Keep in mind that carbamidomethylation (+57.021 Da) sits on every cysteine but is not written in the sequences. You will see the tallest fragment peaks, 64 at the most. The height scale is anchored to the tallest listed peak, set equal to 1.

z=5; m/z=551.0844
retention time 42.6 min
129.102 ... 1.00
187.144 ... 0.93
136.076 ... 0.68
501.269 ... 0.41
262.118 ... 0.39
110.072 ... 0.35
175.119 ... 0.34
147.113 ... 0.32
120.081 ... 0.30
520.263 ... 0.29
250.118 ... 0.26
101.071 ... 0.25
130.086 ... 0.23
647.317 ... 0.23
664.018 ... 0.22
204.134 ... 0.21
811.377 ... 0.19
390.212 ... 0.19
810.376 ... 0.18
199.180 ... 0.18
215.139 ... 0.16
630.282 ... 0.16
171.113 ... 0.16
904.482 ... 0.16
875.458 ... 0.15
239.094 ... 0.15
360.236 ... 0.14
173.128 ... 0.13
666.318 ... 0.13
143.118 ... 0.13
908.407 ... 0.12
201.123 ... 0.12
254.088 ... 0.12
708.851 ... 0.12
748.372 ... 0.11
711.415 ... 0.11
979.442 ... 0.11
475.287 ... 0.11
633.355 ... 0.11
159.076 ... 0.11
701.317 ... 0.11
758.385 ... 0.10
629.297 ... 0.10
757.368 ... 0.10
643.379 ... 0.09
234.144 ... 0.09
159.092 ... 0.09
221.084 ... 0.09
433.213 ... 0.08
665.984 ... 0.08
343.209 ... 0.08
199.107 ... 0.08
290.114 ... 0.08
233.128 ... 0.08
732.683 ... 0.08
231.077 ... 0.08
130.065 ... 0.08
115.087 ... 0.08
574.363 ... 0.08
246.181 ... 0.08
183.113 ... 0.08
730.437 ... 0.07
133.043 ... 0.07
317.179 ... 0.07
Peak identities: y1 (175.119); y3 (360.236); y4 (520.263); y5 (633.355); y5^2 (317.179); y6 (748.372); y7 (908.407); y8 (979.442); y16^3 (665.984); y18^3 (732.683); b2^2 (129.102); b6 (643.379); y3-NH3 (343.209); y13-NH3^2 (811.377); immonium C(cam) (133.043); immonium Y (136.076); y16^3 M+1 (666.318)
Putative peptide: KKLDASILEDRDKPYACDICGKR
Certainty: secure
PTMs: only the fixed ones; Precursor error: +0.5 ppm; Intensity explained: 32%; Backbone bonds with an ion: 11 of 22; Protein: Zinc finger protein ubi-d4 (DPF2, Q92785); Organism: Homo sapiens; Order not fixed by the main ion series: L3-A5, L8-Y15, G21-K22

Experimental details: The specimen is from Homo sapiens. Sample details: material: peripheral blood mononuclear cells; treatment: inflammatory stimulation plus dexamethasone; extract: nuclear proteins; method: Q Exactive LC-MS/MS. Digested with trypsin. Peptides were fragmented with HCD.